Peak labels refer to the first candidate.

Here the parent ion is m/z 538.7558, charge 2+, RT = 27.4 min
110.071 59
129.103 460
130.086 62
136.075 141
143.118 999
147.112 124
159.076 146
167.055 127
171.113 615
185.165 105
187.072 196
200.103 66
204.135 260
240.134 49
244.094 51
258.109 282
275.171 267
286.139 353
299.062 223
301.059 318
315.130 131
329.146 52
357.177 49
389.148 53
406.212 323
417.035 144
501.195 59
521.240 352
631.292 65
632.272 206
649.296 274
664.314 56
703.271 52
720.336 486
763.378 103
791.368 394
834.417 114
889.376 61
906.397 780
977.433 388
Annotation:
- 147.112: y1
- 204.135: y2
- 275.171: y3
- 406.212: y4
- 521.240: y5
- 649.296: y6
- 720.336: y7
- 791.368: y8
- 906.397: y9
- 977.433: y10
- 171.113: b2
- 286.139: b3
- 357.177: b4
- 129.103: y1-H2O
- 130.086: y1-NH3
- 631.292: y6-H2O
- 632.272: y6-NH3
- 889.376: y9-NH3
- 143.118: a2
- 159.076: AD-CO internal
- 187.072: AD internal
- 200.103: AQ internal
- 244.094: QD internal
- 258.109: ADA internal
- 315.130: AQD internal
- 329.146: ADAA internal
Best candidate: VADAAQDMAGK (near certain, 99%)
Mods: none; Calculated mass: 1075.4968 Da; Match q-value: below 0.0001; Protein: Uncharacterized protein (LOC101264060, A0A3Q7IZC9); Measured neutral mass: 1075.497 Da

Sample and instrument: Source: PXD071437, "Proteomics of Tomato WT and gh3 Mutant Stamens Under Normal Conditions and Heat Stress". The analysed material came from Solanum lycopersicum. Sample conditions: strain: Micro-Tom; material: stamens from 10 mm floral buds. Proteins were proteolysed with trypsin. Measurements were performed with Q Exactive as the instrument.